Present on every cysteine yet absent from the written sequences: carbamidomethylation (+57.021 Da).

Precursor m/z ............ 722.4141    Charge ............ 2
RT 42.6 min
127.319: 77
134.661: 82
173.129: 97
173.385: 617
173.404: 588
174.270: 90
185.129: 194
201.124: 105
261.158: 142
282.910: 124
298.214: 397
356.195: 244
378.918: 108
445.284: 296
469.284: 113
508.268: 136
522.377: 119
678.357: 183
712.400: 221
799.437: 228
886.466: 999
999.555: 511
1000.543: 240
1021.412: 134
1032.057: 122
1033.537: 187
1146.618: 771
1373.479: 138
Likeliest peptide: ALIFLSSGSVIHSL (99%)
Molecular formula: C67H110N16O19
Calculated monoisotopic mass: 1442.8133 Da
Mass error: +0.2 ppm
Intensity explained: 56%
Backbone bonds with an ion: 8 of 13
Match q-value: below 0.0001
Measured neutral mass: 1442.814 Da
Specificity: one end was not made by the enzyme
Annotation: 185.129: b2, 201.124: y2-18, 298.214: b3, 356.195: y3, 445.284: b4, 469.284: y4, 712.400: y7, 799.437: y8, 886.466: y9, 999.555: y10, 1146.618: y11

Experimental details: The biological source of the sample is Ferrimicrobium acidiphilum DSM 19497. enzyme=trypsin. Tandem mass spectra were obtained on Orbitrap Fusion by means of HCD fragmentation.